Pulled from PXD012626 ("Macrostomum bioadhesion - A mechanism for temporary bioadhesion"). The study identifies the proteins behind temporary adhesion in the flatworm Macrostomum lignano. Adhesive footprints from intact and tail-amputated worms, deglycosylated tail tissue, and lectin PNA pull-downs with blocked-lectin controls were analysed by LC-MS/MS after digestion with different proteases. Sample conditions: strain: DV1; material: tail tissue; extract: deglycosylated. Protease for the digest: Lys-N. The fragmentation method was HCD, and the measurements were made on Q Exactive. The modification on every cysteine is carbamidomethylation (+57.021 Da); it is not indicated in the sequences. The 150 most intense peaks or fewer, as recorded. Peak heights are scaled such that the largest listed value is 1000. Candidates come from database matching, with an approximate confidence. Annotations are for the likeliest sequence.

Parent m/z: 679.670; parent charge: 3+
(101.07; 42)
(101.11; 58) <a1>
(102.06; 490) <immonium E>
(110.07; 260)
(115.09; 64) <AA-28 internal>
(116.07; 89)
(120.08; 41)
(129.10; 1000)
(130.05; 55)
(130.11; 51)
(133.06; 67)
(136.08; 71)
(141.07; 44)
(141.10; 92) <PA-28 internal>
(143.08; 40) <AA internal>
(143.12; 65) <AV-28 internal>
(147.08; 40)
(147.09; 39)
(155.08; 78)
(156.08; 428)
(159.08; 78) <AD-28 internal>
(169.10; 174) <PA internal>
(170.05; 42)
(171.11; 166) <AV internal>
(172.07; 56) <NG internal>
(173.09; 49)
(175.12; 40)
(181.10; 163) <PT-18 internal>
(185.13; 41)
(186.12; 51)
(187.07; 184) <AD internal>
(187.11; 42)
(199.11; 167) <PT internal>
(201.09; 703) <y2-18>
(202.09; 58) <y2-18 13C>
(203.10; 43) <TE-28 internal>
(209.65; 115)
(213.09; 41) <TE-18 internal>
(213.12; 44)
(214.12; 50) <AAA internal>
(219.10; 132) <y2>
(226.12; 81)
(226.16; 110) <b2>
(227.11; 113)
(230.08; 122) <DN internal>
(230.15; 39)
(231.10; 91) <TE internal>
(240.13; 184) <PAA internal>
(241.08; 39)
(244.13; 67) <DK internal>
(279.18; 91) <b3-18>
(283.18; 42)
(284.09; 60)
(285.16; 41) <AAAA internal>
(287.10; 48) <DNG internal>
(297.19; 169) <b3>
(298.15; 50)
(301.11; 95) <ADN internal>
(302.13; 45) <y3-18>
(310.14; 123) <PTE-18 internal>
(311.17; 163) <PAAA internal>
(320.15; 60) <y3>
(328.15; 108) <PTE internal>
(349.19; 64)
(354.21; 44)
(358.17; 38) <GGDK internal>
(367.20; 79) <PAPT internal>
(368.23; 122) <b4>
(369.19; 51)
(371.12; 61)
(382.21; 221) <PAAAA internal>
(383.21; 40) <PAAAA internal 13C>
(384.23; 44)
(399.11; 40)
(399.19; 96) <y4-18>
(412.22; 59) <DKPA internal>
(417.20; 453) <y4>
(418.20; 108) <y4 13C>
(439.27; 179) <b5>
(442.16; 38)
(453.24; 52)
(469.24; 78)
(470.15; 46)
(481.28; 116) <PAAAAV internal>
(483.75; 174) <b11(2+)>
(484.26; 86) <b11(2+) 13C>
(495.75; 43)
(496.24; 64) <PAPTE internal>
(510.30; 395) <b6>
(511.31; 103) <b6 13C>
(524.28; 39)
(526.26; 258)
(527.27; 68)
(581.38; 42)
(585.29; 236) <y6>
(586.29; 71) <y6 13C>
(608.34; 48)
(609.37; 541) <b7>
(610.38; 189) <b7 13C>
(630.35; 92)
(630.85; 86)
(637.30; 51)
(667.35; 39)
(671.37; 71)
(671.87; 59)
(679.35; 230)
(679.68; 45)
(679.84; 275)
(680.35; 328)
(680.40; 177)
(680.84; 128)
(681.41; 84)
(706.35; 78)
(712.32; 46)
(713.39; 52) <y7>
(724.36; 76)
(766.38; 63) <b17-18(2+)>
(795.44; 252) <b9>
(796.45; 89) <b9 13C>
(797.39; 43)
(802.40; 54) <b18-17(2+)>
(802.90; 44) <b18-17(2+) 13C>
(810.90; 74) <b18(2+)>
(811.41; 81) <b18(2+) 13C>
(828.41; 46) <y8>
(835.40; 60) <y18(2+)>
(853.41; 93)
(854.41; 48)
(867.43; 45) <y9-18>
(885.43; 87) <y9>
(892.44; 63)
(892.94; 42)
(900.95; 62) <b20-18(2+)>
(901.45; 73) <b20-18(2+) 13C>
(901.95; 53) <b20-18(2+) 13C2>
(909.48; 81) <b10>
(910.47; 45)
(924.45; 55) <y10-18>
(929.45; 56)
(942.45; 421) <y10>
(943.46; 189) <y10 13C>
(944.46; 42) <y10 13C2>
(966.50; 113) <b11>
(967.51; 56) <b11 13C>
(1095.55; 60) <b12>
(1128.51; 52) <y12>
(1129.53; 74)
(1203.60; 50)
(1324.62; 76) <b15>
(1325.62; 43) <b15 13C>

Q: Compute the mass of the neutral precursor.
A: That works out to 2035.988 Da: (m/z − 1.00728) × 3.

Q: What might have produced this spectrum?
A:
- KPAAAAVADNGEGGDKPAPTEA (confident)

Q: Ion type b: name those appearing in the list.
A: b2, b3, b4, b5, b6, b7, b9, b10, b11, b12, b15 and b18.

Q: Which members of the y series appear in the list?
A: y2, y3, y4, y6, y7, y8, y9, y10, y12 and y18.